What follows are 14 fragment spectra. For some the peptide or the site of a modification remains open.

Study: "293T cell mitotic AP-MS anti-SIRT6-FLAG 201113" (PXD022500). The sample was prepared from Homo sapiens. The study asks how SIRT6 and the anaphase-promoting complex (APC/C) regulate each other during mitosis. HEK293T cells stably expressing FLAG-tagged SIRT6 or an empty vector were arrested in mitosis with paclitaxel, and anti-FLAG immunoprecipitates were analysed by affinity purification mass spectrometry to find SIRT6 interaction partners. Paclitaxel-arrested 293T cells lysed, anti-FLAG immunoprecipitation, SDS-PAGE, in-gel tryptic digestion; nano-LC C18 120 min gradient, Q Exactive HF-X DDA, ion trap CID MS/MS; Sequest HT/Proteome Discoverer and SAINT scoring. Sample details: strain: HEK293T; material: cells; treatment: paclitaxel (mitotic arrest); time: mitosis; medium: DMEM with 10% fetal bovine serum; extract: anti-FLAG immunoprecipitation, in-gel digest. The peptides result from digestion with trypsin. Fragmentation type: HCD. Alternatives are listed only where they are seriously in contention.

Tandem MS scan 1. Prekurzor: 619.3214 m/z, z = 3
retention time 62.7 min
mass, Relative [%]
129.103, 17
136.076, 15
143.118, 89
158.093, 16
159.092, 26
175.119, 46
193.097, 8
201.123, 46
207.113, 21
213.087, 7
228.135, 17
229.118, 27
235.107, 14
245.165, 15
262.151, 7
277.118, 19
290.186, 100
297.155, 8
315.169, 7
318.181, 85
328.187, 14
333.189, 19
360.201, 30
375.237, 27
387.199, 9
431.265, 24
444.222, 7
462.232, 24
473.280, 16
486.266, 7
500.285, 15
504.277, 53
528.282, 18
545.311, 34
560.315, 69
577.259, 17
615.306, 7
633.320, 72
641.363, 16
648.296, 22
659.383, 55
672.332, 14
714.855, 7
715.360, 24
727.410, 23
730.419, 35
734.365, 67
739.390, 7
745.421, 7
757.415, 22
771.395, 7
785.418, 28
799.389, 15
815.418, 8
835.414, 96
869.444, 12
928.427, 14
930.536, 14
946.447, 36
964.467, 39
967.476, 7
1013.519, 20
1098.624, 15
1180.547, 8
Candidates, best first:
  (cam)-LFIGGLSFETTEESLR (0.70)
Peak annotations: {"a1": 143.118, "y1-NH3": 158.093, "y1": 175.119, "LS internal": 201.123, "SF-CO internal": 207.113, "IGG internal": 228.135, "SF internal": 235.107, "FE internal": 277.118, "a2": 290.186, "GGLS internal": 315.169, "b2": 318.181, "y3": 375.237, "b3": 431.265, "y4-H2O": 486.266, "y4": 504.277, "b5": 545.311, "y5-H2O": 615.306, "y5": 633.320, "b7-H2O": 727.410, "y6": 734.365, "b7": 745.421, "y7": 835.414, "y8-H2O": 946.447, "y8": 964.467, "y10-H2O": 1180.547}

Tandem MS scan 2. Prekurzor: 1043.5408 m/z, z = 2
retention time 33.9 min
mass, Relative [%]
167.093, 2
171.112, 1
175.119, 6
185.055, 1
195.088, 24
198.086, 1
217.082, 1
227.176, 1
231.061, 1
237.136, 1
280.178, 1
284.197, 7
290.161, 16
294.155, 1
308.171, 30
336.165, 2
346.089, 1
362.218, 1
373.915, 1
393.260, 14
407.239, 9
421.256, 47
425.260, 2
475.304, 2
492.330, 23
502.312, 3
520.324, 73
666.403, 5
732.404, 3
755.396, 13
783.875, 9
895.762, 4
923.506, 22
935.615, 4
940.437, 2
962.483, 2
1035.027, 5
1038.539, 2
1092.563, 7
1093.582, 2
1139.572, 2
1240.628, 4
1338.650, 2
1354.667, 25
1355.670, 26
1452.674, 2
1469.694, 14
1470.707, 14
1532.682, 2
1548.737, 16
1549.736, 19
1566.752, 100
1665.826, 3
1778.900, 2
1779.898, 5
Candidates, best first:
  HGLLVPN(deam)NTTDQELQHIR (0.98)
Species: Homo sapiens
Peak annotations: {"a2": 167.093, "GL internal": 171.112, "y1": 175.119, "b2": 195.088, "TD internal": 217.082, "LL internal": 227.176, "a3": 280.178, "GLL internal": 284.197, "b3-H2O": 290.161, "b3": 308.171, "a4": 393.260, "b4": 421.256, "y3": 425.260, "a5": 492.330, "b5-H2O": 502.312, "b5": 520.324, "y5": 666.403, "b7": 732.404, "y13^2+": 783.875, "y7": 923.506, "precursor-NH3^2+": 1035.027, "y8": 1038.539, "y9": 1139.572, "y10": 1240.628, "y11": 1354.667, "y11 iso1": 1355.670, "y12-NH3": 1452.674, "y12": 1469.694, "y12 iso1": 1470.707, "y13-H2O": 1548.737, "y13-NH3": 1549.736, "y13": 1566.752, "y14": 1665.826, "y15": 1778.900}

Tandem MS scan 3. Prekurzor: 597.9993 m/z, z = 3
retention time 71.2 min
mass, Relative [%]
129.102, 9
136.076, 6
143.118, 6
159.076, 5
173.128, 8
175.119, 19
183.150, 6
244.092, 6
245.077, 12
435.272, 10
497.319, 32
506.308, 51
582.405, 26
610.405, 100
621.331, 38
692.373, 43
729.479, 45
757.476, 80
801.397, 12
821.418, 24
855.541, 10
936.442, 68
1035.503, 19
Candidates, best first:
  (cam)-RGLLLFVDEADAFLR (0.70)
Peak annotations: {"y1": 175.119, "DE internal": 245.077, "y3": 435.272, "b4": 497.319, "y4": 506.308, "a5": 582.405, "b5": 610.405, "y5": 621.331, "y6": 692.373, "a6": 729.479, "b6": 757.476, "y7": 821.418, "y8": 936.442, "y9": 1035.503}

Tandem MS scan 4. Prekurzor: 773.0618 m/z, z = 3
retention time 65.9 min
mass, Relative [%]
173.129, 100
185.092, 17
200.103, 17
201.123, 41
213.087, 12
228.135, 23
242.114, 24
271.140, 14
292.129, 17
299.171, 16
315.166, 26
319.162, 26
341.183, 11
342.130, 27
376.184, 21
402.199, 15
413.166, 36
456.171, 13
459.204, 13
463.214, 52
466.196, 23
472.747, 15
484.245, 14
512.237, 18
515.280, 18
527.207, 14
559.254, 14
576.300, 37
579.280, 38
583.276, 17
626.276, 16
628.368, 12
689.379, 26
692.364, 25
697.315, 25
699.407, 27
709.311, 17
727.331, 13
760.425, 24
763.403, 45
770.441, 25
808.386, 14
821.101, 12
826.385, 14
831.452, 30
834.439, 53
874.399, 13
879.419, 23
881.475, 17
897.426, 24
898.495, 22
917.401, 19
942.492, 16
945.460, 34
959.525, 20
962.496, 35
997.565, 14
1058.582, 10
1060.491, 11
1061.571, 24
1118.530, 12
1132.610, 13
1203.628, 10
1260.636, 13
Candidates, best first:
  SINPDEAVAYGAAVQAAILSGD(cam)K (0.60)
  SINPDEAVAYGAAVQAAILSGDK(cam) (0.15)
Positional isomers that this scan does not fully resolve.
Peak annotations for the first candidate: {"a2": 173.129, "GAA internal": 200.103, "b2": 201.123, "QAA internal": 271.140, "AYG internal": 292.129, "AVQ internal": 299.171, "b3": 315.166, "y2": 319.162, "PDE internal": 342.130, "y3": 376.184, "PDEA internal": 413.166, "NPDE internal": 456.171, "y4": 463.214, "PDEAV internal": 512.237, "y5": 576.300, "PDEAVA internal": 583.276, "y6": 689.379, "b7-H2O": 709.311, "b7": 727.331, "y7": 760.425, "b8-H2O": 808.386, "b8": 826.385, "y8": 831.452, "b9-H2O": 879.419, "b9": 897.426, "y9-NH3": 942.492, "y9": 959.525, "y10": 1058.582, "b10": 1060.491}

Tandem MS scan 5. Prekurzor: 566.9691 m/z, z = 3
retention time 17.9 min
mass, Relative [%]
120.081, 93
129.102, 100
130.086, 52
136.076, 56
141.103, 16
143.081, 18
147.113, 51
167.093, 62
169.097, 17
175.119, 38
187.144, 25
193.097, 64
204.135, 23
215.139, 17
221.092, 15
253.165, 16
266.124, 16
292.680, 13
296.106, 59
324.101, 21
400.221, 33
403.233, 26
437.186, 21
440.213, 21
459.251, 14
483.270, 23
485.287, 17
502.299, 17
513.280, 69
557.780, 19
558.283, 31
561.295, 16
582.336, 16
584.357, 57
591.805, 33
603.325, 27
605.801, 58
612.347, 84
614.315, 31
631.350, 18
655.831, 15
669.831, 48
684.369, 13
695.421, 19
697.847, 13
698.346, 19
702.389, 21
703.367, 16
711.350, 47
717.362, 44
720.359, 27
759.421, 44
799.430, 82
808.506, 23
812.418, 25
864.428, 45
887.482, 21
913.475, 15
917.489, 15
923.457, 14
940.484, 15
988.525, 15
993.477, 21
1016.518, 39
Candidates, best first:
  LRENVFQEH(cam)QTLK (0.75)
Peak annotations: {"imm. F": 120.081, "y1-H2O": 129.102, "y1-NH3": 130.086, "y1": 147.113, "b2-NH3": 253.165, "a4": 485.287, "b4": 513.280, "precursor-NH3^3+": 561.295, "a5": 584.357, "b9^2+": 605.801, "b5": 612.347, "b10^2+": 669.831, "b11-H2O^2+": 711.350, "b11^2+": 720.359, "b6": 759.421, "y6": 812.418, "b7": 887.482, "y7-NH3": 923.457, "y7": 940.484, "a8": 988.525, "b8": 1016.518}

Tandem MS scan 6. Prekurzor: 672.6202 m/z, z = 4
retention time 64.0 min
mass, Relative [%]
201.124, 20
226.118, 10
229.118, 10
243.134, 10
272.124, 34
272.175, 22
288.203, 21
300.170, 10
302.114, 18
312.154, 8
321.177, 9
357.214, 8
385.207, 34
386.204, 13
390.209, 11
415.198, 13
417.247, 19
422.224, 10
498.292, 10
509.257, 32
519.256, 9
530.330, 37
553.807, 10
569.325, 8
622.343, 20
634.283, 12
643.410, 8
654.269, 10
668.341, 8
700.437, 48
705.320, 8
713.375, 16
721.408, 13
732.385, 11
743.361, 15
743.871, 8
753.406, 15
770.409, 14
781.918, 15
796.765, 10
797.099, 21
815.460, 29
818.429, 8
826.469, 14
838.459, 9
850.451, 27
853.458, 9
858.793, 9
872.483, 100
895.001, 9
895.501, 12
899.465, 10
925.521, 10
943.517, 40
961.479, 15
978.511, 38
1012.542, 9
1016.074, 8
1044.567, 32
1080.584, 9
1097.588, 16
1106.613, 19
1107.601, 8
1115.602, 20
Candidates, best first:
  IWDLEGK(cam)IIVDELKQEVISTSSK (0.65)
  IWDLE(cam)GKIIVDELKQEVISTSSK (0.05)
Positional isomers that this scan does not fully resolve.
Peak annotations for the first candidate: {"a2": 272.175, "b2": 300.170, "y3": 321.177, "KQE internal": 386.204, "b3": 415.198, "y4": 422.224, "y5": 509.257, "y10^2+": 553.807, "y6": 622.343, "y7": 721.408, "y13^2+": 732.385, "y14^2+": 781.918, "y21^3+": 796.765, "y21^3+ iso1": 797.099, "y15^2+": 838.459, "y8": 850.451, "y22^3+": 858.793, "y16^2+": 895.001, "y16^2+ iso1": 895.501, "b7": 899.465, "y9-NH3": 961.479, "y9": 978.511, "b8": 1012.542, "y18^2+": 1016.074, "y19^2+": 1080.584, "y10": 1106.613}

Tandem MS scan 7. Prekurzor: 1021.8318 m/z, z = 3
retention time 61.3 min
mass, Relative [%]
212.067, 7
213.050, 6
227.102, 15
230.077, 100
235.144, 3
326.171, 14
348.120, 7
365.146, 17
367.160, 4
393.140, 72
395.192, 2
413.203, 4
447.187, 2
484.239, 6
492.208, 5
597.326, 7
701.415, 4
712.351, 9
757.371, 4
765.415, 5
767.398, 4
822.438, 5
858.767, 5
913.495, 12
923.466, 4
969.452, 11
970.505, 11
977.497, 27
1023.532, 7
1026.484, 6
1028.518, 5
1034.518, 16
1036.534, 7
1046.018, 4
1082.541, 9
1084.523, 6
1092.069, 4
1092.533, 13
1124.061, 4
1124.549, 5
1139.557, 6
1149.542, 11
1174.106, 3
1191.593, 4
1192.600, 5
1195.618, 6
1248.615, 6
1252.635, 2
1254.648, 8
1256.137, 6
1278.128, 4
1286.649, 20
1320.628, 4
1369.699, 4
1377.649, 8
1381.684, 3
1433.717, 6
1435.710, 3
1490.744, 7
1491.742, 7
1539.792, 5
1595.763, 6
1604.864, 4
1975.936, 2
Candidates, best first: unidentified

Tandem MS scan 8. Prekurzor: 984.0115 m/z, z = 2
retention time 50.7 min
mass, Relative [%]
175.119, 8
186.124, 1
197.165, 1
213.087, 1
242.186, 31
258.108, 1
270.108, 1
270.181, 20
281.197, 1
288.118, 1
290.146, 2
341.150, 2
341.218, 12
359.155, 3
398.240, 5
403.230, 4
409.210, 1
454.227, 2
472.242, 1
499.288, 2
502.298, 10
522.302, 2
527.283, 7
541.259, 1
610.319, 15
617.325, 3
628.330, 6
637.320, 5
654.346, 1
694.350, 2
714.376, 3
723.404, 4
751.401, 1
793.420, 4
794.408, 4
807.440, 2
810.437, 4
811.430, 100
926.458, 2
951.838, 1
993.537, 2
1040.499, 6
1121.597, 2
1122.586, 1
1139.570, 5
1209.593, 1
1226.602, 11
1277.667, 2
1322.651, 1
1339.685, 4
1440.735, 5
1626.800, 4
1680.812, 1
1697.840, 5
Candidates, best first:
  (cam)-VLAGETLSVNDPPDVLDR (0.70)
Peak annotations: {"y1": 175.119, "DP internal": 213.087, "a2": 242.186, "AGE internal": 258.108, "GET-H2O internal": 270.108, "b2": 270.181, "GET internal": 288.118, "y2": 290.146, "b3": 341.218, "AGET internal": 359.155, "b4": 398.240, "y3": 403.230, "PPDV internal": 409.210, "a5": 499.288, "y4": 502.298, "b5": 527.283, "b6-H2O": 610.319, "y5": 617.325, "b6": 628.330, "PPDVLD internal": 637.320, "y6": 714.376, "b7-H2O": 723.404, "y7-H2O": 793.420, "y7-NH3": 794.408, "b8-H2O": 810.437, "y7": 811.430, "y8": 926.458, "y9": 1040.499, "y10": 1139.570, "y11": 1226.602, "y12-NH3": 1322.651, "y12": 1339.685, "y13": 1440.735, "y15": 1626.800, "y16-NH3": 1680.812, "y16": 1697.840}

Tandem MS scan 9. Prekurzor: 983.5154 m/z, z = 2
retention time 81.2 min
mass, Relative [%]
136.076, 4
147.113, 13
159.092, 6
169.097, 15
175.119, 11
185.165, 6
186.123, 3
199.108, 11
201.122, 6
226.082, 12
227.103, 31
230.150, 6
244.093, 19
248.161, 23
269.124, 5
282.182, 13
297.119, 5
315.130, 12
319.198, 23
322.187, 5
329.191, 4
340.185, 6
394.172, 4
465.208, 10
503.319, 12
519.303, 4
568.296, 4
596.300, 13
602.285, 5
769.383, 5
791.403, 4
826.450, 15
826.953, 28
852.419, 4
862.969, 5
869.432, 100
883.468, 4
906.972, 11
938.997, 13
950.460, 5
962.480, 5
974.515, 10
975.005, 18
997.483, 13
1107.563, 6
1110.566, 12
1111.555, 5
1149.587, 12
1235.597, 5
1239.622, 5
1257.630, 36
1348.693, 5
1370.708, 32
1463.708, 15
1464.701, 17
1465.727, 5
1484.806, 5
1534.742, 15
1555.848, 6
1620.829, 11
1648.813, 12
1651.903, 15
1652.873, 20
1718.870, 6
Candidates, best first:
  ENAPAIIFIDEIDAIATK, carrying a sodium ion in place of a proton (+21.982 Da) at an undetermined site (0.90)
Species: Homo sapiens
Peak annotations: {"y1": 147.113, "AP internal": 169.097, "b2-H2O": 226.082, "y2-H2O": 230.150, "b2": 244.093, "y2": 248.161, "PAI internal": 282.182, "b3-H2O": 297.119, "b3": 315.130, "y3": 319.198, "b4-H2O": 394.172, "b5-H2O": 465.208, "y5": 503.319, "b6": 596.300, "y15^2+": 826.450, "y15^2+ iso1": 826.953, "precursor-H2O^2+": 974.515, "precursor-NH3^2+": 975.005, "y9": 997.483, "y10": 1110.566, "b11": 1235.597, "y11-H2O": 1239.622, "y11": 1257.630, "y12": 1370.708, "b13": 1463.708, "b13 iso1": 1464.701, "b14": 1534.742, "y15": 1651.903, "b16": 1718.870}

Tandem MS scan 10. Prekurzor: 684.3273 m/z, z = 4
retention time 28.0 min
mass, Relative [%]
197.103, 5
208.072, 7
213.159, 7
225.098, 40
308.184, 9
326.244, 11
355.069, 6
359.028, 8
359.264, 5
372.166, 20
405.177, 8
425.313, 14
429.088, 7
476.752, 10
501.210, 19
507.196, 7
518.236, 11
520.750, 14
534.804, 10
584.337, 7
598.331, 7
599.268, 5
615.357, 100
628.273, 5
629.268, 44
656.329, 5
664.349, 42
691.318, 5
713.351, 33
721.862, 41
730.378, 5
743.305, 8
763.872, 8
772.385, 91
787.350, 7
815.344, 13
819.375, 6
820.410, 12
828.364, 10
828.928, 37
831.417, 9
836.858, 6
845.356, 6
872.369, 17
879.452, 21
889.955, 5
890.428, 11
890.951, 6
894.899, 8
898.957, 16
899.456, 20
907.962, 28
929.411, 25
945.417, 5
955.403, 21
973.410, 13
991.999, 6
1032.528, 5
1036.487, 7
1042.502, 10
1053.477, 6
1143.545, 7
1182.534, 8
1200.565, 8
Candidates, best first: no confident match

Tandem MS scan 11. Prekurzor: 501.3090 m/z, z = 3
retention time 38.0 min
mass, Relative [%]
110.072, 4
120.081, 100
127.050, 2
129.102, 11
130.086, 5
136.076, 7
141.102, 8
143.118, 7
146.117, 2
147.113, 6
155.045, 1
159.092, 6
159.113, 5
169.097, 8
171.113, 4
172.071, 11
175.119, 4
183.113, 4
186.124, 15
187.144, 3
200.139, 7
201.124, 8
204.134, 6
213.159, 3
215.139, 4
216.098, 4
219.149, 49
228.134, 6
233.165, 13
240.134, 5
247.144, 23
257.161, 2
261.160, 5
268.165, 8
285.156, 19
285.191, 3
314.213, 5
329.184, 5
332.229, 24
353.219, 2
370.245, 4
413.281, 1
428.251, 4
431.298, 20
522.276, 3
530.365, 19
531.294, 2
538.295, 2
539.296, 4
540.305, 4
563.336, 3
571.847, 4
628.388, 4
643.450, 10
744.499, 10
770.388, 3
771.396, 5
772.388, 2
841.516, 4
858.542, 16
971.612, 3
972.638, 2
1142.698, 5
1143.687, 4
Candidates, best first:
  VFIGNLNTLVVK(cam)K (0.75)
Peak annotations: {"imm. F": 120.081, "y1-H2O": 129.102, "y1-NH3": 130.086, "IG-CO internal": 143.118, "y1": 147.113, "IG internal": 171.113, "GN internal": 172.071, "TL-CO internal": 187.144, "NL-CO internal": 200.139, "LV internal": 213.159, "TL internal": 215.139, "NT internal": 216.098, "a2": 219.149, "NL internal": 228.134, "FI-CO internal": 233.165, "b2": 247.144, "FI internal": 261.160, "IGN internal": 285.156, "VK(cam) internal": 285.191, "LNT internal": 329.184, "y2": 332.229, "NTLV internal": 428.251, "y3": 431.298, "y4": 530.365, "b5": 531.294, "y10-NH3^2+": 563.336, "y10^2+": 571.847, "y11^2+": 628.388, "y5": 643.450, "y6": 744.499, "y7-NH3": 841.516, "y7": 858.542, "y10": 1142.698}

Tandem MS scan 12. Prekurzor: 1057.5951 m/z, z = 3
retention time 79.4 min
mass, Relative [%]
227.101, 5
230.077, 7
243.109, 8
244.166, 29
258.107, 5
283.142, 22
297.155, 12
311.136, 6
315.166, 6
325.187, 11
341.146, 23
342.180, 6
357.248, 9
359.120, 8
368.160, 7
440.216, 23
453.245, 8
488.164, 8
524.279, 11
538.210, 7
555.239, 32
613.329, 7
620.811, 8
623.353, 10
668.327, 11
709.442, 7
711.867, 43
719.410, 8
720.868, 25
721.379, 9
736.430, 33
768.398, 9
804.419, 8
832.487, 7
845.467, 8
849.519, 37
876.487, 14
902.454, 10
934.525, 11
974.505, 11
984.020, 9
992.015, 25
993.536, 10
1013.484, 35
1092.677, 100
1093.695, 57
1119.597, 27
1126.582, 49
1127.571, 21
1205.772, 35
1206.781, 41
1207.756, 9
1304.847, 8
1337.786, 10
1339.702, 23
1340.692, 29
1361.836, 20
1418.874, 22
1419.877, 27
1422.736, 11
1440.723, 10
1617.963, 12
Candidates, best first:
  NDEELNK(cam)LLGGVTIAQGGVLPNIQAVLLPK (0.70)
Peak annotations: {"b2": 230.077, "QGG internal": 243.109, "y2": 244.166, "GGVT internal": 315.166, "LPN internal": 325.187, "QGGV internal": 342.180, "y3": 357.248, "b3": 359.120, "PNIQ internal": 453.245, "b4": 488.164, "PNIQA internal": 524.279, "b11^2+": 620.811, "PNIQAV internal": 623.353, "b13-H2O^2+": 711.867, "b13^2+": 720.868, "b14-H2O^2+": 768.398, "b15-NH3^2+": 804.419, "b19-H2O^2+": 974.505, "b8": 1013.484, "y10": 1092.677, "b9": 1126.582, "y11": 1205.772, "y11 iso1": 1206.781, "y12": 1304.847, "b12": 1339.702, "y13": 1361.836, "y14": 1418.874, "y14 iso1": 1419.877, "b13-H2O": 1422.736, "b13": 1440.723, "y16": 1617.963}

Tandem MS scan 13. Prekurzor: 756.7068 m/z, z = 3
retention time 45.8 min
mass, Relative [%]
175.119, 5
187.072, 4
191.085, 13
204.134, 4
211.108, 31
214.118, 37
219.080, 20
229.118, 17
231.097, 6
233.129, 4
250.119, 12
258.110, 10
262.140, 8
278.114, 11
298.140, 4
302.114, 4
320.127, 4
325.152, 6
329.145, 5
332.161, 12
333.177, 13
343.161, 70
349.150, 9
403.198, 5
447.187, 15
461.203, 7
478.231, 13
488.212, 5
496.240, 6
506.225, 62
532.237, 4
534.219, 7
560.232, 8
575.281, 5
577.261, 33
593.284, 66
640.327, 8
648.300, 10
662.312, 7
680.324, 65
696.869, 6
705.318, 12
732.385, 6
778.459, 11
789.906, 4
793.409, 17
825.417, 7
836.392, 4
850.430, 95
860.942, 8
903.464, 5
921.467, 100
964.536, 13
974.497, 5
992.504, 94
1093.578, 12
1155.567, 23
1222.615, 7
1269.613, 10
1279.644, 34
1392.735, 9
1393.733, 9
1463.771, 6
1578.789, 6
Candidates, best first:
  M(ox)ATEVAADALGEEWK(cam)GYVVR (0.70)
Peak annotations: {"y1": 175.119, "a2": 191.085, "b2": 219.080, "b3-H2O": 302.114, "b3": 320.127, "y10^2+": 640.327, "y11^2+": 696.869, "y12^2+": 732.385, "y6": 778.459, "y13^2+": 789.906, "y14^2+": 825.417, "y15^2+": 860.942, "y7": 964.536, "y8": 1093.578, "y9": 1222.615, "y10": 1279.644, "y11": 1392.735, "y11 iso1": 1393.733, "y12": 1463.771, "y13": 1578.789}

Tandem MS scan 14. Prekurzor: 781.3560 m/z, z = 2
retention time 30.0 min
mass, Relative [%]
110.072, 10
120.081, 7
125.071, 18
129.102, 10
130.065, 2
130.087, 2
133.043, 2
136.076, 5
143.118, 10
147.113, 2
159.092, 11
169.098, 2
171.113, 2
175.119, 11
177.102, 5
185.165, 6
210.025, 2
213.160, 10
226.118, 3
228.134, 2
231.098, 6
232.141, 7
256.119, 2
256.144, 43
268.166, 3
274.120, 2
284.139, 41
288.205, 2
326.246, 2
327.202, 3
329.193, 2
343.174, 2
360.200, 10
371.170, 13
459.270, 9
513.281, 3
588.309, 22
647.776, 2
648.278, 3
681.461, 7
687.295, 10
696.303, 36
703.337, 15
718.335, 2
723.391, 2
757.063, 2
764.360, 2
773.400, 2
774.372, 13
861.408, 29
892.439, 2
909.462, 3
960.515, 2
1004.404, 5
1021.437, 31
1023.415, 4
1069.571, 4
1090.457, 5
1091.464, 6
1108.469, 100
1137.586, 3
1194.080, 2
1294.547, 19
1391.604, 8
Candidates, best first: unknown